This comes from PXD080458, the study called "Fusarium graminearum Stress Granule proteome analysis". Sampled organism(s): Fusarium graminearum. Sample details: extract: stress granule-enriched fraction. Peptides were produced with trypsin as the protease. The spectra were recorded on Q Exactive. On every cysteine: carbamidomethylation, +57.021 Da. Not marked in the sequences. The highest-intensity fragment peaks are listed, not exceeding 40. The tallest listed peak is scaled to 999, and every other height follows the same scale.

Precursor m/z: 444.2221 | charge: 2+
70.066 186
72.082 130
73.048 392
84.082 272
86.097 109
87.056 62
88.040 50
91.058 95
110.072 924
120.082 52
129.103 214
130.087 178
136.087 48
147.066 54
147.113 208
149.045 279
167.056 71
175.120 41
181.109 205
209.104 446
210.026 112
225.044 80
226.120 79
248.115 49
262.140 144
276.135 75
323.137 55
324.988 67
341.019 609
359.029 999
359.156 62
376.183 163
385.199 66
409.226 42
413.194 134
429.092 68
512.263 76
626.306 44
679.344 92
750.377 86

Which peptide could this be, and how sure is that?
1) HAGFVNDK [confident, 99%]

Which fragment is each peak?
72.082: V immonium
84.082: K-17 immonium
87.056: N immonium
88.040: D immonium
110.072: H immonium
120.082: F immonium
129.103: y1-18
130.087: y1-17
147.113: y1
181.109: a2
209.104: b2
248.115: b3-18
262.140: y2
276.135: int AGF
359.156: y3-17
376.183: y3
385.199: a4
413.194: b4
512.263: b5
626.306: b6
679.344: y6
750.377: y7

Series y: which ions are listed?
y1, y2, y3, y6 and y7.

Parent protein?
Ribosomal eL28/Mak16 domain-containing protein (FUG_LOCUS477642, A0A2H3HIY4, Gibberella zeae), residues 52 to 59.